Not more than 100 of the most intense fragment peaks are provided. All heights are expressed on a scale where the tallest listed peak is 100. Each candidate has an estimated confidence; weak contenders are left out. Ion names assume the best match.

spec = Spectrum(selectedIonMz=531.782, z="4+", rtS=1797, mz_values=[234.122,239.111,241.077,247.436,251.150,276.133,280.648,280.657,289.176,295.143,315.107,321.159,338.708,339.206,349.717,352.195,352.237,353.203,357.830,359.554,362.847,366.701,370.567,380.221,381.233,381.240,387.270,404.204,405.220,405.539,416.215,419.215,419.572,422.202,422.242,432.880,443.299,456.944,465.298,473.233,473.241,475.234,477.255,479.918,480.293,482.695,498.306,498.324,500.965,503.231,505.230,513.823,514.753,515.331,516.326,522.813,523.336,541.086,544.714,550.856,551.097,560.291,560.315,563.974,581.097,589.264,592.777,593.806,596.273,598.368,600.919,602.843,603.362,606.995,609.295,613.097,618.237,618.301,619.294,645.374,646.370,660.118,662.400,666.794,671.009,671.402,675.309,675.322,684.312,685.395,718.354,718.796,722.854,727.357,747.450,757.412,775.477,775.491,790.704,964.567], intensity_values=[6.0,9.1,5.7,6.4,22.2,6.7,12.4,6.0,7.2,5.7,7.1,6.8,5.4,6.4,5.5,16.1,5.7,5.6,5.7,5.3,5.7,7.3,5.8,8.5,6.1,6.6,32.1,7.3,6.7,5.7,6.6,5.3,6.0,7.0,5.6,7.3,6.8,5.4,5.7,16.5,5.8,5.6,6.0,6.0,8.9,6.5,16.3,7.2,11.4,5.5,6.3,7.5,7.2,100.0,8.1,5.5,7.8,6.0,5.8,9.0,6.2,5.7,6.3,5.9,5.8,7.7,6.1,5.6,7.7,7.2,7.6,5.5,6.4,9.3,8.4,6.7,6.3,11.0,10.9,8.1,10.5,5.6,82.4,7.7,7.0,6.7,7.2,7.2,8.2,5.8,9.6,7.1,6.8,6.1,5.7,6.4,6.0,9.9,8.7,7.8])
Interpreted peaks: 387.270 is y(3), 515.331 is y(4), 662.400 is y(5), 775.477 is y(6), 671.009 is y(17)(3+), 251.150 is b(2), 352.195 is b(3), 560.291 is b(5), 280.648 is b(5)(2+), 618.301 is b(11)(2+), 675.322 is b(12)(2+), 498.306 is y(4)-NH3, 645.374 is y(5)-NH3, 405.220 is b(4)-H2O, 609.295 is b(11)-H2O(2+), 666.794 is b(12)-NH3(2+), 722.854 is b(13)-H2O(2+), 416.215 is internal ATKD
Putative peptide: LHTAHATKDMENLFQLVR
Match probability: 0.99
Modified residues: none
Molecular formula: C93H150N28O27S
Monoisotopic mass: 2123.0946 Da
Matched intensity: 39%
From protein: ATP-dependent (S)-NAD(P)H-hydrate dehydratase (Naxd, Q9CZ42)
Location: 37-54
Protein's organism: Mus musculus

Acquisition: The sample material stems from Mus musculus. Sample conditions: material: kidney; extract: endogenous peptide extract. Digestion protocol: none (no protease). Analysis was carried out on timsTOF HT.